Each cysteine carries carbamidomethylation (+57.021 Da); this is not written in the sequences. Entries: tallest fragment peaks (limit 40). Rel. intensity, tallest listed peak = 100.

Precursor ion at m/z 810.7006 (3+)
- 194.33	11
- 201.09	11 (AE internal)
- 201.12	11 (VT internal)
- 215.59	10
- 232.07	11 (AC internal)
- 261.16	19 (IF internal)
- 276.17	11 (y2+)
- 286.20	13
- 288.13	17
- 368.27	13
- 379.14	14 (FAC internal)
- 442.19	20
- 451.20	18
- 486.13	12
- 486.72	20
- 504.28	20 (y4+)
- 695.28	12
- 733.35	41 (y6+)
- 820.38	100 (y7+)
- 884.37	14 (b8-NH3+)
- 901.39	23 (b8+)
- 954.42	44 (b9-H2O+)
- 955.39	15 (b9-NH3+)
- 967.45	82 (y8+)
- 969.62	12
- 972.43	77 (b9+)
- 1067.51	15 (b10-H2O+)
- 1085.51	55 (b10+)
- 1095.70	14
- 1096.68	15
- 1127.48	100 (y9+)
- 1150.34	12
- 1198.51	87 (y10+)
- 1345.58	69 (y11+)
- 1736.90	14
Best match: QITDQDAEAIFACFSNDEVTR
Posterior probability: 99%
Modifications: only the fixed ones
Chemical formula: C102H156N28O39S
Precursor mass error: -0.2 ppm
Bond coverage: 10 of 20
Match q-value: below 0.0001
Protein match: Uncharacterized N-acetyltransferase YoaA (yoaA, O34569)
Location: 14-34
Observed mass: 2429.080 Da
Stretches of unproven order: Q1-E8, N16-D17, E18-V19, T20-R21

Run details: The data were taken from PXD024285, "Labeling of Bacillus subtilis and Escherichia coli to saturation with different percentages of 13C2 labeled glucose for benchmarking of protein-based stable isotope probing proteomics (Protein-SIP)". Species in the dataset: Escherichia coli and Bacillus subtilis subsp. subtilis 6051-HGW. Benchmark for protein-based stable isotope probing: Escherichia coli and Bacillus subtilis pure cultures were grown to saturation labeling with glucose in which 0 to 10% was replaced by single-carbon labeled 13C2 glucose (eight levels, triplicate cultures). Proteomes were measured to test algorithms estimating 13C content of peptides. Conditions of this sample: strain: ATCC 6051; material: cells; medium: Bacillus minimal medium with glucose; treatment: glucose-2-13C labeling; dose: 0% 13C2 glucose (natural abundance). The protease here was trypsin. Acquired on Q Exactive Plus with HCD.